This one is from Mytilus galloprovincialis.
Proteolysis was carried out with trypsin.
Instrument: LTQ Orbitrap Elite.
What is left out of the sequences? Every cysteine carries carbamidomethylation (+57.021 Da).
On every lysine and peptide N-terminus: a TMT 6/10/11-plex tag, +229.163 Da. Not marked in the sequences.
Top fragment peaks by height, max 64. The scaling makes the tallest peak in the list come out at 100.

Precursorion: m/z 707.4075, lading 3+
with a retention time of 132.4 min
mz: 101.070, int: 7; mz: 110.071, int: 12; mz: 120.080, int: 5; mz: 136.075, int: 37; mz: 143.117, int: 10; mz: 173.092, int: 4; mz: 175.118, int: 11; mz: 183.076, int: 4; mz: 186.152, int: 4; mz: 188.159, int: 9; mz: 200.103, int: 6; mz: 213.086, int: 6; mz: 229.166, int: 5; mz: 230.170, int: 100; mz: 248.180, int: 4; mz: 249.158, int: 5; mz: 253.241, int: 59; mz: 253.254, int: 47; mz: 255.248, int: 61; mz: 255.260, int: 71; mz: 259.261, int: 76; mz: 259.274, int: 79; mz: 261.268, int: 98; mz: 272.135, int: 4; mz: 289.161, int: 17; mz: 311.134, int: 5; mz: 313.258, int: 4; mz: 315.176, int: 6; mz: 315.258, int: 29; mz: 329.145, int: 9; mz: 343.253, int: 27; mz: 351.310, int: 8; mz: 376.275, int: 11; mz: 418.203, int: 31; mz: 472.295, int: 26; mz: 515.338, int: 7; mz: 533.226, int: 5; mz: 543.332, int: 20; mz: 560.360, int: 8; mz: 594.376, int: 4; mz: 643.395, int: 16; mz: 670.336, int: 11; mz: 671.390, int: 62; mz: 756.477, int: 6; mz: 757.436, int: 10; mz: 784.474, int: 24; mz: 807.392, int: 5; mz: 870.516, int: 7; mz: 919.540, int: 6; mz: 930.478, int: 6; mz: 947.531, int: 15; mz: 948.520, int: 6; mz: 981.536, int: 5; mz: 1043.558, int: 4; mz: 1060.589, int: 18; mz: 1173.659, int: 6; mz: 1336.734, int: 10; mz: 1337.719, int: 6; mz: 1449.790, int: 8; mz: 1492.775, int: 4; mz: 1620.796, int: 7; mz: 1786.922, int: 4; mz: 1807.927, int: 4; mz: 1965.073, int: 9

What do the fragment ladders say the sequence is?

For the precursor at m/z 707.4075 in charge state 3+, the neutral mass is 2119.201 Da.

Here is the y series, read from the C-terminus and starting from water plus a proton (19.018):
y1 175.118: +156.100 = R
y? 289.161: +114.043 = perhaps N, or G + G
y? 418.203: +129.042 = E
y? 533.226: +115.023 = D
y? 1060.589: +527.363 = unidentified residues
y? 1336.734: +276.145 = a gap that fits L/I + Y (order open)
Interval from the last y ion to the full peptide (MH+): 783.47 = unidentified residues

b-ion series, N-terminus onward, starting at 1.007 (a proton):
b1 343.253: +342.246 = L/I with the terminal +229.16
b2 472.295: +129.042 = E
b3 543.332: +71.037 = A
b4 671.390: +128.058 = Q
b5 784.474: +113.084 = L/I
b6 947.531: +163.057 = Y

The complement of y 1060.589 lies 113.10 from b 947.531: L/I

Partial sequence: LEAQLYL[gap 527.363]DE[gap 114.043]R. L is written for L/I.

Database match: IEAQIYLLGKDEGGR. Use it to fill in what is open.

The gap of 527.363 is LGK(+229.16), calculated 527.363.
The gap of 114.043 is GG, calculated 114.043.
Peptide mass: 2119.204 Da (calculated).

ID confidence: firm
What each peak is:
* 175.118 = y1
* 289.161 = y3
* 418.203 = y4
* 533.226 = y5
* 1060.589 = y8
* 1336.734 = y10
* 343.253 = b1
* 472.295 = b2
* 543.332 = b3
* 671.390 = b4
* 784.474 = b5
* 947.531 = b6
* 272.135 = y3-NH3
* 930.478 = y7-NH3
* 1043.558 = y8-NH3
* 315.258 = a1
* 515.338 = a3
* 643.395 = a4
* 756.477 = a5
* 919.540 = a6
* 311.134 = int. EAQ-H2O
* 329.145 = int. EAQ
* 101.070 = Imm-Q
* 136.075 = Imm-Y
* 230.170 = intact tag